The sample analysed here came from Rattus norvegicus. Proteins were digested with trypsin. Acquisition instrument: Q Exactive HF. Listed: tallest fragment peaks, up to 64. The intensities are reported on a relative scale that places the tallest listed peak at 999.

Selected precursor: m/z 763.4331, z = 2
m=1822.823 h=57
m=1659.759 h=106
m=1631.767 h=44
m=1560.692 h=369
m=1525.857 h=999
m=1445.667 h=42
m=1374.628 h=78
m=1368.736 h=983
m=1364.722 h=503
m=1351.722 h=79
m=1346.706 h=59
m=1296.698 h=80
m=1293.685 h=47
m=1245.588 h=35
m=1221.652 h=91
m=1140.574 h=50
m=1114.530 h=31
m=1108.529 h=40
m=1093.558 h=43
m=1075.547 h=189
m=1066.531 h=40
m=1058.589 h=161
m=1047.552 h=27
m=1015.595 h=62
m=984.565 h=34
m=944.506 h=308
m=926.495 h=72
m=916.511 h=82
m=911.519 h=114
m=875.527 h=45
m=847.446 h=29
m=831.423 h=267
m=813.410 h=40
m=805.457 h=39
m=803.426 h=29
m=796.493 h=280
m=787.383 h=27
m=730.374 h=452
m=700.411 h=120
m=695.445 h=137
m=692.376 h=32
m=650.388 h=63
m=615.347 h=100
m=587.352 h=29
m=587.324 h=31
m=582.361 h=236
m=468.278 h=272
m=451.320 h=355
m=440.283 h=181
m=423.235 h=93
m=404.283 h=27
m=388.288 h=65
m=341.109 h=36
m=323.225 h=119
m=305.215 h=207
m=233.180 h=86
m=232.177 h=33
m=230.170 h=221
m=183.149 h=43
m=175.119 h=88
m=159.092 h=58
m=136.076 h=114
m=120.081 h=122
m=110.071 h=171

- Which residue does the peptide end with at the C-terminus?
  Residue: lysine (K).

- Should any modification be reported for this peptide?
  Yes, the following: a TMTpro tag on the N-terminus and a TMTpro tag on K7.

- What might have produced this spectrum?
  - [TMTpro]-YFDTLMK[TMTpro]	very strong

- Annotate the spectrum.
  120.081 F immonium | 136.076 Y immonium | 305.215 intact tag | 440.283 a(1) | 451.320 y(1) | 468.278 b(1) | 582.361 y(2) | 587.352 a(2) | 615.347 b(2) | 695.445 y(3) | 730.374 b(3) | 796.493 y(4) | 803.426 a(4) | 813.410 b(4)-H2O | 831.423 b(4) | 911.519 y(5) | 916.511 a(5) | 926.495 b(5)-H2O | 944.506 b(5) | 1047.552 a(6) | 1058.589 y(6) | 1075.547 b(6) | 1525.857 prec

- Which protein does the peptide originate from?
  IQ motif containing GTPase activating protein 2 (Iqgap2, A0A8I6AM38), residues 579 to 585.

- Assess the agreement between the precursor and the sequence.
  The mass error is +0.6 ppm, as the calculated m/z is 763.4326.

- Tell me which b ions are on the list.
  b1, b2, b3, b4, b5 and b6.